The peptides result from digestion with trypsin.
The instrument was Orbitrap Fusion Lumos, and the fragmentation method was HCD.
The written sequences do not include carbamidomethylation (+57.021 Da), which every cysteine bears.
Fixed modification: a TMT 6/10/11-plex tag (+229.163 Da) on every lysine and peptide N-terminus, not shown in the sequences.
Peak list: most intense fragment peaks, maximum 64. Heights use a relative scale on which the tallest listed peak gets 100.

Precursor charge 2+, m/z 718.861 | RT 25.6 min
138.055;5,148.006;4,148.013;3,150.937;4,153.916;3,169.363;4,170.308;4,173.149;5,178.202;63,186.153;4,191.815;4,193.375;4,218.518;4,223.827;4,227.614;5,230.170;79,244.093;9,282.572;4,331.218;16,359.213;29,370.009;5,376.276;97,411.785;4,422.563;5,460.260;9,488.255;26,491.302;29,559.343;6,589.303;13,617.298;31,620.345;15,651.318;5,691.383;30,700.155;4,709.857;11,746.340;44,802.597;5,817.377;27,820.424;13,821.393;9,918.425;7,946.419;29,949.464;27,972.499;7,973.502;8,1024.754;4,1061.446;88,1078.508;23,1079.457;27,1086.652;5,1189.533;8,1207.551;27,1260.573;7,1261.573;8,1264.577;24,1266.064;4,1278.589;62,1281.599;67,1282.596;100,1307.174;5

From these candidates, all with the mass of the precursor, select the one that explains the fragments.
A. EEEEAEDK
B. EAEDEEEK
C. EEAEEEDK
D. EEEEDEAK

A fits best. Matched b and y ions by option: 14 for A, 4 for B, 10 for C and 10 for D.

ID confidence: 0.99
Assigned peaks:
376.276  y1
491.302  y2
620.345  y3
691.383  y4
820.424  y5
949.464  y6
1078.508  y7
359.213  b1
488.255  b2
617.298  b3
746.340  b4
817.377  b5
946.419  b6
1061.446  b7
331.218  a1
460.260  a2
589.303  a3
918.425  a6
709.857  p-H2O(2+)
230.170  cleaved tag